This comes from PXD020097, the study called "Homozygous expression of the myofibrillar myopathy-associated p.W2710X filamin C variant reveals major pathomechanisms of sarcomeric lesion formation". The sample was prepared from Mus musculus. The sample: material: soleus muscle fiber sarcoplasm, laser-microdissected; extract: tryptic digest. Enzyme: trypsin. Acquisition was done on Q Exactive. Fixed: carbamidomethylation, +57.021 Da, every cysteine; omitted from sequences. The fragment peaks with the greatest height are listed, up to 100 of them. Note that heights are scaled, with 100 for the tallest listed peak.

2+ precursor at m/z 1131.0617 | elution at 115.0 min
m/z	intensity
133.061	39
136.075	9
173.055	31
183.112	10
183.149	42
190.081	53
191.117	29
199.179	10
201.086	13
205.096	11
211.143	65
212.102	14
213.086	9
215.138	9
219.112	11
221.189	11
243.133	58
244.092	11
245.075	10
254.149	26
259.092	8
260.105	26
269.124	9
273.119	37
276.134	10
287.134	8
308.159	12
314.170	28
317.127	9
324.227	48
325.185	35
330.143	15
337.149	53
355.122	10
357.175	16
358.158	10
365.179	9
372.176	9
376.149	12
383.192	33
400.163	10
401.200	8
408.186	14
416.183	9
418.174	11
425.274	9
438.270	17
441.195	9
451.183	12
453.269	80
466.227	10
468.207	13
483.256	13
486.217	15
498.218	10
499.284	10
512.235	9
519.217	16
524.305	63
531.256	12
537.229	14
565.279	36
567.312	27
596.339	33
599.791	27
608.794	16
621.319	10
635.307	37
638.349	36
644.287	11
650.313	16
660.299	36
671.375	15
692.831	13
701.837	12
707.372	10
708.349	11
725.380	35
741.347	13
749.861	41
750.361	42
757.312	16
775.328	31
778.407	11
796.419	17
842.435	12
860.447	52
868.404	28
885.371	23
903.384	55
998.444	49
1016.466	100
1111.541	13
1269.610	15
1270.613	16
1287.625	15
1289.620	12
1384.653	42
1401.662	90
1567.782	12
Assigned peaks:
* 1016.466 = b9
* 1401.662 = b13
* 453.269 = int. PLLE
* 524.305 = int. PLLEA
* 903.384 = b8
* 337.149 = y3
* 190.081 = y2
* 860.447 = y8
* 324.227 = int. PLL
* 133.061 = y1
* 273.119 = int. SAN
* 660.299 = b6
* 325.185 = int. NPL
* 173.055 = y2-NH3
* 775.328 = b7
* 314.170 = int. LEA
* 260.105 = b2
* 885.371 = b8-H2O
* 438.270 = int. NPLL
* 1270.613 = b12-H2O iso1
* 650.313 = y6
* 519.217 = y5-H2O
* 757.312 = b7-H2O
* 357.175 = int. DQI
* 671.375 = int. PLLEAF
* 1269.610 = b12-H2O
* 486.217 = int. LEDQ
* 1287.625 = b12
* 408.186 = y4
* 537.229 = y5
* 1111.541 = b10-H2O
* 531.256 = b5
* 842.435 = y8-H2O
* 418.174 = b4
* 358.158 = int. LED
* 276.134 = int. AFG
* 400.163 = b4-H2O
* 317.127 = b3
* 269.124 = int. QGT-H2O
* 401.200 = int. GTLE
* 287.134 = int. QGT
ID: MQGTLEDQIISANPLLEAFGN
Confidence in the match: 0.99
Modified residues: none | Elemental formula: C98H157N25O34S | Monoisotopic mass: 2260.1045 Da | Precursor mass error: +1.9 ppm | Intensity explained: 51% | Peptide ends: one end was not made by the enzyme